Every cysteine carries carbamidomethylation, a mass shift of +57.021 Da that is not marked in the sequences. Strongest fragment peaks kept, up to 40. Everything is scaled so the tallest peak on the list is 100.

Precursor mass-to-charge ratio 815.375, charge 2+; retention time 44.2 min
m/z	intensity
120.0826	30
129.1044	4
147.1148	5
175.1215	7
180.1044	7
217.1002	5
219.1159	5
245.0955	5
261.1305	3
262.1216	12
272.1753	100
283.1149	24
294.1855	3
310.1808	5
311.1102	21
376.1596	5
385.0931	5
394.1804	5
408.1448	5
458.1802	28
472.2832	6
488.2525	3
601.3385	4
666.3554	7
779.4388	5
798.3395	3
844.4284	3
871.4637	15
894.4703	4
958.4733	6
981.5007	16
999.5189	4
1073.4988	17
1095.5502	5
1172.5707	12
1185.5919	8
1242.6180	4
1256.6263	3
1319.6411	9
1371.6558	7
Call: M(+15.99)YFVDNNEITDPR
Confidence: confident, 99%
Matched intensity: 64%
Backbone bonds with an ion: 9 of 12
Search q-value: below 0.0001
Protein match: lipoate--protein ligase (CKN69_08190, A0A2R7ZZB9)
Observed mass: 1628.735 Da
Labelled peaks:
120.0826	30	immonium F
129.1044	4	unknown
147.1148	5	unknown
175.1215	7	y1
180.1044	7	unknown
217.1002	5	unknown
219.1159	5	unknown
245.0955	5	unknown
261.1305	3	unknown
262.1216	12	unknown
272.1753	100	y2
283.1149	24	a2
294.1855	3	unknown
310.1808	5	unknown
311.1102	21	b2
376.1596	5	unknown
385.0931	5	unknown
394.1804	5	b3-CH4SO
408.1448	5	unknown
458.1802	28	b3
472.2832	6	unknown
488.2525	3	y4
601.3385	4	y5
666.3554	7	unknown
779.4388	5	unknown
798.3395	3	unknown
844.4284	3	y7
871.4637	15	unknown
894.4703	4	unknown
958.4733	6	y8
981.5007	16	unknown
999.5189	4	unknown
1073.4988	17	y9
1095.5502	5	unknown
1172.5707	12	y10
1185.5919	8	unknown
1242.6180	4	unknown
1256.6263	3	unknown
1319.6411	9	y11
1371.6558	7	unknown

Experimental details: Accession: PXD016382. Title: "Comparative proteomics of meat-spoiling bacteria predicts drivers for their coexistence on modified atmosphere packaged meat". Experimental condition: material: bacterial cells; medium: meat simulation medium; time: exponential growth phase. The protease here was trypsin. The fragmentation method was HCD, and the measurements were made on Q Exactive HF-X.